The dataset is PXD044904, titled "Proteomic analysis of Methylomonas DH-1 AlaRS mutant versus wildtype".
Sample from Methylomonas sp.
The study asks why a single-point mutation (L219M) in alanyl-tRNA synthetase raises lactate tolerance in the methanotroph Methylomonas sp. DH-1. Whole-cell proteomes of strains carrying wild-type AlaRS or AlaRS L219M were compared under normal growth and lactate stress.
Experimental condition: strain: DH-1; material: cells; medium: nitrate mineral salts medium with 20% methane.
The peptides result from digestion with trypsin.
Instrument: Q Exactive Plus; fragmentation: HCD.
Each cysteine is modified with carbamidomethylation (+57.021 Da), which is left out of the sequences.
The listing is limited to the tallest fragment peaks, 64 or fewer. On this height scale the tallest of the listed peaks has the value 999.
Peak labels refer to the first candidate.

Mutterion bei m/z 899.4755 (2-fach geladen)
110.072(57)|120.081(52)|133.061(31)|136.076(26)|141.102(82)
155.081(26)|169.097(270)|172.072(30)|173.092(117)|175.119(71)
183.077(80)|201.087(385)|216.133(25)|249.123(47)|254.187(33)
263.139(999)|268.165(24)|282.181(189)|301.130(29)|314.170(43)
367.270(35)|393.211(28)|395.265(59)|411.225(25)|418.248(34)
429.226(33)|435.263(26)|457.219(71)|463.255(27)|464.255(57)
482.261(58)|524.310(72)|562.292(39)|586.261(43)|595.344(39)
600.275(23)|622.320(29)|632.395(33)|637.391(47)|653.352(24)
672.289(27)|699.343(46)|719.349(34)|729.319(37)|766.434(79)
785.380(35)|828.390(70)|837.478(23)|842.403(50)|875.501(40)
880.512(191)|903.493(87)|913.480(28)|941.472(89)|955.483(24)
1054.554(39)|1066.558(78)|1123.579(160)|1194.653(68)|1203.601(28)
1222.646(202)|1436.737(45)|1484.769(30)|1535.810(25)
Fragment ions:
- y2 +PF, 263.139
- y6, 719.349
- y10, 1203.601
- y13 +PAI, 1484.769
- b2 +EA, 201.087
- b3 +I, 314.170
- b4 +P, 411.225
- b5 +A, 482.261
- b6 +I, 595.344
- b8 +IE, 837.478
- b13, 1436.737
- b14 +V, 1535.810
- b2-H2O, 183.077
- b4-H2O, 393.211
- b5-H2O, 464.255
- a2, 173.092
- internal-PA-CO, 141.102
- internal-PA, 169.097
- internal-AIP, 282.181
- internal-HY, 301.130
- internal-IPAI, 395.265
- internal-HYGV, 457.219
- internal-PAIIE, 524.310
- internal-PAIIEL, 637.391
- imm. H, 110.072
- imm. F, 120.081
- imm. Y, 136.076
Proposed sequence: EAIPAIIELEHYGVPF (almost certain, 99%)
Modifications: none; Formula: C86H128N18O24; Cleavages seen: 9 of 15; Peptide ends: one end was not made by the enzyme; Order not shown by the fragments: E1-A2, I7-E8, L9-E10, H11-G13, P15-F16